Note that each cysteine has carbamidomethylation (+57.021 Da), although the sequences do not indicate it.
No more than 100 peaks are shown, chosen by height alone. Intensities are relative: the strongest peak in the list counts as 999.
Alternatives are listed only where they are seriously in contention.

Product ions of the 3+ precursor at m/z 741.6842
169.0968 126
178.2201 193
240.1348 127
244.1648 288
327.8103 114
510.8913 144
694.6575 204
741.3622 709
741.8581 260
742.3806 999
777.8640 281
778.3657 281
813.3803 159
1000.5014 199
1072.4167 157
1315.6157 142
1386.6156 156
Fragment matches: 244.1648 y2 +PK; 1000.5014 y9; 1315.6157 y12 +GEE; 1386.6156 y13 +A; 777.8640 y15 2+ +PA; 813.3803 y16 2+ +A; 240.1348 b3 +AAP; 169.0968 internal AP; 778.3657 y15 2+ M+1
Best match: AAPAESAAPAAGEEPSKEEGEPK
Estimated probability: 90%
Monoisotopic mass: 2222.0339 Da | Error: -1.4 ppm | Explained intensity: 39% | Backbone bonds with an ion: 7 of 22 | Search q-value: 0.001 | Protein's organism: Homo sapiens | Neutral mass: 2222.031 Da | Termini: one end was not made by the enzyme

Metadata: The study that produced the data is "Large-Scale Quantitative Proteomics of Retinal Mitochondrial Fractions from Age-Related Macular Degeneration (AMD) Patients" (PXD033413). Taxonomy: Homo sapiens. Sample conditions: material: retinal pigment epithelium, organelle-enriched fraction; clinical group: early AMD (Minnesota Grading System stage 2). The sample was digested using trypsin. Tandem mass spectra were obtained on Orbitrap Fusion Lumos.